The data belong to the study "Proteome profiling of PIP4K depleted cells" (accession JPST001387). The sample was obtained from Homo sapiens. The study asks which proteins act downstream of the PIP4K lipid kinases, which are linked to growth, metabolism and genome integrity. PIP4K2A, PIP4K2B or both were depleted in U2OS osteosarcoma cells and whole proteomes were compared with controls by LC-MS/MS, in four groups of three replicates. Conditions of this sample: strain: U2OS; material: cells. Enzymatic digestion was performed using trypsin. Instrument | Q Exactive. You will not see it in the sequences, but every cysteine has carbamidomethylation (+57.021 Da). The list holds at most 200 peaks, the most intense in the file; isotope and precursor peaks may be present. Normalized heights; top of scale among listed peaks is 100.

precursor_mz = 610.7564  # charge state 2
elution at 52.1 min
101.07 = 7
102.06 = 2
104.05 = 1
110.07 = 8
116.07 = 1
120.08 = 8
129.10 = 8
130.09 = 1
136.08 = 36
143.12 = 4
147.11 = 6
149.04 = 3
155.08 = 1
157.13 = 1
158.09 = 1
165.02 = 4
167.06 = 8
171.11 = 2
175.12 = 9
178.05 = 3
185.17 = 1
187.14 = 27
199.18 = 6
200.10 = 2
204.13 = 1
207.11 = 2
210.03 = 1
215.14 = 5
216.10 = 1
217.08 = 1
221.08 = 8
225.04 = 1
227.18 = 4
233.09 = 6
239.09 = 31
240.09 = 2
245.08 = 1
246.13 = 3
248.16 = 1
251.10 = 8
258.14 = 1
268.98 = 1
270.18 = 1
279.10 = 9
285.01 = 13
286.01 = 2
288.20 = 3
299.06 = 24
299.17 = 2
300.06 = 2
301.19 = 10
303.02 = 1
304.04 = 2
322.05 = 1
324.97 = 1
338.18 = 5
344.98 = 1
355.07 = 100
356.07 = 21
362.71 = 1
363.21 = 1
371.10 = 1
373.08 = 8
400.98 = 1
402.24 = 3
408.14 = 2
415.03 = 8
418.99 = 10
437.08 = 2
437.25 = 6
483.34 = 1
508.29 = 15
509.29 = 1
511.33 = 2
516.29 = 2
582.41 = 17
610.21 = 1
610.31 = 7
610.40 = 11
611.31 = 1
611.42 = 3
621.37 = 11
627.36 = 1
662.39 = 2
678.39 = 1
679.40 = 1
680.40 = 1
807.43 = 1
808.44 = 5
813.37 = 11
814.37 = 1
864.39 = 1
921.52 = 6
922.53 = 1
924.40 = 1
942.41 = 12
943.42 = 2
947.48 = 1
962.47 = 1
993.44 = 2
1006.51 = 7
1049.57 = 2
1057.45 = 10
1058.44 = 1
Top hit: YDECCKAFK - near certain, 98%
Modified residues: only the fixed ones
Cleavages seen: 4 of 8
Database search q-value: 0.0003
Source protein: Zinc finger protein 257 (ZNF257, Q9Y2Q1)
Residues: 287-295
Protein's organism: Homo sapiens
Order not fixed by the main ion series: C4-F8
Ion assignments:
mz,ion
102.06,immonium E
120.08,immonium F
129.10,y1-H2O
130.09,y1-NH3
136.08,immonium Y
147.11,y1
251.10,a2
279.10,b2
408.14,b3
813.37,y6
924.40,y7-H2O
942.41,y7
943.42,y7 13C
1057.45,y8
1058.44,y8 13C